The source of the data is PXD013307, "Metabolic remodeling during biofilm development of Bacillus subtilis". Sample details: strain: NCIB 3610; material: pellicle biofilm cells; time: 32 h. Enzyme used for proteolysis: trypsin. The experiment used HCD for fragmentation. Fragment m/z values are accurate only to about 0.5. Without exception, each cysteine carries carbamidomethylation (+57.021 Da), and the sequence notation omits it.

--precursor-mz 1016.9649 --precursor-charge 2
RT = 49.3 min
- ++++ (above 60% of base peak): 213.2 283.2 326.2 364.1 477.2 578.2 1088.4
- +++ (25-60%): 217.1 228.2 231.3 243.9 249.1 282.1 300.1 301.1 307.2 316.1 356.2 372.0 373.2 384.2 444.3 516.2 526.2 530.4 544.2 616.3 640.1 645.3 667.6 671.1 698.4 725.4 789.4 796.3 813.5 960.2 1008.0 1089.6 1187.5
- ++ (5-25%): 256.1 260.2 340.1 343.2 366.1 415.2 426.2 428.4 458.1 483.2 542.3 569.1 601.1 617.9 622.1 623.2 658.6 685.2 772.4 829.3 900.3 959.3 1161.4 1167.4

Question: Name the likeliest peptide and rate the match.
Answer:
* STEEDNLGVEYAFTLGCK (secure, 99%)

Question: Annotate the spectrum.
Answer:
- y2, 307.2
- y3, 364.1
- y4, 477.2
- y5, 578.2
- y6, 725.4
- y7, 796.3
- y8, 959.3
- y9, 1088.4
- y10, 1187.5
- b7, 789.4
- b3-H2O, 300.1
- b5-H2O, 544.2
- b7-NH3, 772.4
- b8-NH3, 829.3
- prec-H2O 2+, 1008.0
- y9 13C, 1089.6

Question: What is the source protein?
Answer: Putative lipoprotein YvcA (yvcA, O06965), residues 191 to 208.

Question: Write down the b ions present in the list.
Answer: b7.